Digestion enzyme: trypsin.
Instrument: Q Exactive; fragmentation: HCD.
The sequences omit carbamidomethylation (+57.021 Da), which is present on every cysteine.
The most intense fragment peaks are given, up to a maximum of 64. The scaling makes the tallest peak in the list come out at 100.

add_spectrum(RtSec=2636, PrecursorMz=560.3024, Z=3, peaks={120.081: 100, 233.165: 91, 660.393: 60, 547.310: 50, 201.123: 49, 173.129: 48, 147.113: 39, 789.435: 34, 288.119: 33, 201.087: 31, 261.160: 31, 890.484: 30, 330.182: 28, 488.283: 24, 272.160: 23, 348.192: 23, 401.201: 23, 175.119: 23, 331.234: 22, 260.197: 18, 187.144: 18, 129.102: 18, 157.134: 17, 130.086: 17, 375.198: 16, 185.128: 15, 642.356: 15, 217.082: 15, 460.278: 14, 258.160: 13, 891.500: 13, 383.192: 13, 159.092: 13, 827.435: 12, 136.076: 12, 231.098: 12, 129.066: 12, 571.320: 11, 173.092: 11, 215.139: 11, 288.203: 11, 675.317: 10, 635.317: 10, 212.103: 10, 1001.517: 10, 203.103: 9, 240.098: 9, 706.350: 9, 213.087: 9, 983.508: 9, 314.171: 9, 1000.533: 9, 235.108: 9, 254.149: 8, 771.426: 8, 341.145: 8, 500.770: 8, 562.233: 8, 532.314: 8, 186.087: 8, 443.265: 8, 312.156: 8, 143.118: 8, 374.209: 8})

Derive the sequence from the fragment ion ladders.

The precursor at m/z 560.3024 with charge 3+ has a neutral mass of 1677.885 Da.

y ladder (C-terminus first), start = water + proton (19.018):
y1 147.113: +128.095 = K
y2 260.197: +113.084 = L/I
y3 331.234: +71.037 = A
y4 460.278: +129.044 = E
y5 547.310: +87.032 = S
y6 660.393: +113.083 = L/I
y7 789.435: +129.042 = E
y8 890.484: +101.049 = T
Between the last y ion and the whole peptide (MH+): 788.41 = an open gap

For the b series, read from the N-terminus and start from a proton (1.007):
b2 261.160: +260.153 = perhaps F + L/I (order unknown)
b3 348.192: +87.032 = S
b5 532.314: +184.122 = perhaps A + L/I (order unknown)

Between the cleavages of b 532.314 and y 890.484, by the precursor mass: 257.10 = perhaps A + W, or C(+57.02) + P, or E + Q (order unknown)

Sequence with mass gaps: {260.153}S{184.122}{257.10}TELSEALK. L stands for leucine or isoleucine, which have the same mass.

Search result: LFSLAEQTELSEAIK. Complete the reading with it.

The gap of 260.153 is LF, calculated 260.152.
The gap of 184.122 is LA, calculated 184.121.
The gap of 257.10 is EQ, calculated 257.101.
Calculated mass 1677.883 Da; observed 1677.885 Da.

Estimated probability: 0.99
Peak labels:
120.081,immonium F
129.102,y1-H2O
130.086,y1-NH3
147.113,y1
157.134,internal LA-CO
173.092,internal AE-CO
173.129,internal SL-CO
185.128,internal LA
201.087,internal AE
201.123,internal SL
203.103,internal TE-CO
213.087,internal TE-H2O
217.082,internal SE
231.098,internal TE
233.165,a2
235.108,internal FS
254.149,internal SLA-H2O
260.197,y2
261.160,b2
272.160,internal SLA
288.119,internal SEA
314.171,internal LAE
330.182,b3-H2O
331.234,y3
348.192,b3
401.201,internal SLAE
443.265,b4-H2O
460.278,y4
500.770,y9-H2O++
532.314,b5
547.310,y5
660.393,y6
771.426,y7-H2O
789.435,y7
890.484,y8
1000.533,y9-H2O
1001.517,y9-NH3